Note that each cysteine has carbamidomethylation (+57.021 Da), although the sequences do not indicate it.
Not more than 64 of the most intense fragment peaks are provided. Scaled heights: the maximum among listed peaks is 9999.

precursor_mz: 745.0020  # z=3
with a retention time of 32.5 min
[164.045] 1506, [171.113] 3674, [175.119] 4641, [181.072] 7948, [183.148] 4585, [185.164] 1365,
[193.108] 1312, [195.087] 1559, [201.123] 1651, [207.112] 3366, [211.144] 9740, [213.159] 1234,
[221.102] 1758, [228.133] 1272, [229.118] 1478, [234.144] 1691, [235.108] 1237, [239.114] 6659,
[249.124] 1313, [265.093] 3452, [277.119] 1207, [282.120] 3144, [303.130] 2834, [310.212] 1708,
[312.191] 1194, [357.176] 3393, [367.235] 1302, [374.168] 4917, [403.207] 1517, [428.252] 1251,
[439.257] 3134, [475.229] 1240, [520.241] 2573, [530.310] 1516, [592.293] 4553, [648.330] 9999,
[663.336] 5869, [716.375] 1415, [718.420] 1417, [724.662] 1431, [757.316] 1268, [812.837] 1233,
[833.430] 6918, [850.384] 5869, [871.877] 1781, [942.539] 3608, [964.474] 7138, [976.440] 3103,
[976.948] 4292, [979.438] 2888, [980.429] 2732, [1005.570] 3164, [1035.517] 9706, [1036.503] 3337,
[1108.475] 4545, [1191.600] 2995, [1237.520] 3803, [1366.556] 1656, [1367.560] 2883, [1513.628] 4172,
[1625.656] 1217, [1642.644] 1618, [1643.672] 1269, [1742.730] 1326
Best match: [+43.0058]-HTPLVEFEEEESDKRESE
Posterior probability: 0.99
Next best: none
Theoretical neutral mass: 2231.9819 Da; Precursor error: +1.0 ppm; Share of listed intensity explained: 32%; Bond coverage: 10 of 17; Neutral mass: 2231.984 Da
Ion assignments: b1 at 181.072; b2 at 282.120; internal-PLV at 310.212; internal-TPL at 312.191; internal-PLVE at 439.257; y4 at 520.241; y5 at 648.330; y12(2+) at 757.316; y13-H2O(2+) at 812.837; y7 at 850.384; y16(2+) at 976.440; y16(2+) 13C at 976.948; y8 at 979.438; y9 at 1108.475; y10 at 1237.520; y11 at 1366.556; y12 at 1513.628; y13-NH3 at 1625.656

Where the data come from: The sample was sourced from Homo sapiens. Recorded for this sample: material: lung tissue; clinical group: lung squamous cell carcinoma tumor; method: label-free LC-MS/MS, Q Exactive, basic reversed-phase fractionation; fraction: bRPLC fraction 04. Fragmentation by HCD.